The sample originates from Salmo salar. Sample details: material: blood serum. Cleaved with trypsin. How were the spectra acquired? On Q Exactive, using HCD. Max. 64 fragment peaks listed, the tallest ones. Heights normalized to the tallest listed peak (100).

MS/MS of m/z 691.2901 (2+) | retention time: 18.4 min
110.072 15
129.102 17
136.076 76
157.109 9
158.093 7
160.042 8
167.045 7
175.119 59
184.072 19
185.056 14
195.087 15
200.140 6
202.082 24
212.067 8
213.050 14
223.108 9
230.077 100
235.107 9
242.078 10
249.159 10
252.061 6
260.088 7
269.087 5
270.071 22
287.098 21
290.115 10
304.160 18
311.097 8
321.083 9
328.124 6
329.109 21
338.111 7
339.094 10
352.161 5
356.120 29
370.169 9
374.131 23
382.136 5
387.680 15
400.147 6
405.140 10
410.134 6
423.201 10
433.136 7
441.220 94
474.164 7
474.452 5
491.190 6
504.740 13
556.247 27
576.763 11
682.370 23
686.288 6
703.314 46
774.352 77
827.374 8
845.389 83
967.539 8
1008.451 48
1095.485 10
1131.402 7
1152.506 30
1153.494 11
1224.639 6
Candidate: NDGSYAAFDHER (very high)
Calculated monoisotopic mass: 1380.5695 Da
Share of listed intensity explained: 74%
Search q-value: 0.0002
Protein: Complement C3 isoform X1 (LOC106564830, A0A1S3L7F1)
Protein positions: 1052-1063
Taxon: Salmo salar
Precursor neutral mass: 1380.566 Da
Residues the ladder does not order: N1-D2
Peak assignments:
110.072,immonium H
136.076,immonium Y
157.109,y_1-H2O
158.093,y_1-NH3
175.119,y_1
202.082,a_2
212.067,b_2-H2O
213.050,b_2-NH3
230.077,b_2
235.107,int YA
242.078,int DGS-H2O
260.088,int DGS
269.087,b_3-H2O
270.071,b_3-NH3
287.098,b_3
304.160,y_2
356.120,b_4-H2O
374.131,b_4
382.136,int DHE
387.680,y_6(2+)
423.201,y_7(2+)
441.220,y_3
556.247,y_4
686.288,y_5-NH3
703.314,y_5
774.352,y_6
827.374,y_7-H2O
845.389,y_7
1008.451,y_8
1095.485,y_9
1152.506,y_10